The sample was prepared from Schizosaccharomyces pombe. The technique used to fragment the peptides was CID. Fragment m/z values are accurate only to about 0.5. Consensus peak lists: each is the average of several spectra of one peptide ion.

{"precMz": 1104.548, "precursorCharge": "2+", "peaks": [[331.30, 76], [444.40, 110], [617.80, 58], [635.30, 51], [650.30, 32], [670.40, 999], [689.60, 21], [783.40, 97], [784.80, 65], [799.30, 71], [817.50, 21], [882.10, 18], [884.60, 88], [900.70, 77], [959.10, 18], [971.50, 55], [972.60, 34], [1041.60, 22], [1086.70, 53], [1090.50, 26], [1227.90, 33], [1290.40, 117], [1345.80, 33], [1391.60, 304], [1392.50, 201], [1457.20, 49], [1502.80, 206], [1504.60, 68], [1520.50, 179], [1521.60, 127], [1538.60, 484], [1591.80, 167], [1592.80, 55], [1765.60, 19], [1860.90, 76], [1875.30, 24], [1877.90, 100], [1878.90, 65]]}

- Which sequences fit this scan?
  {"SVM[Oxidation]SPVSITGDM[Oxidation]STLPEIGVR": 0.99}

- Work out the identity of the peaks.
  331.30 is y(3) | 444.40 is y(4) | 617.80 is y(11)(2+) | 670.40 is y(6) | 783.40 is y(7) | 799.30 is b(8)-H2O | 817.50 is b(8) | 884.60 is y(8) | 971.50 is y(9) | 972.60 is y(9) M+1 | 1090.50 is b(11) | 1290.40 is y(12) | 1391.60 is y(13) | 1392.50 is y(13) M+1 | 1504.60 is y(14) | 1520.50 is b(15)-H2O | 1521.60 is b(15)-H2O M+1 | 1538.60 is b(15) | 1591.80 is y(15) | 1592.80 is y(15) M+1 | 1860.90 is b(18)-NH3 | 1877.90 is b(18) | 1878.90 is b(18) M+1

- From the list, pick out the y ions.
  y3, y4, y6, y7, y8, y9, y11, y12, y13, y14 and y15.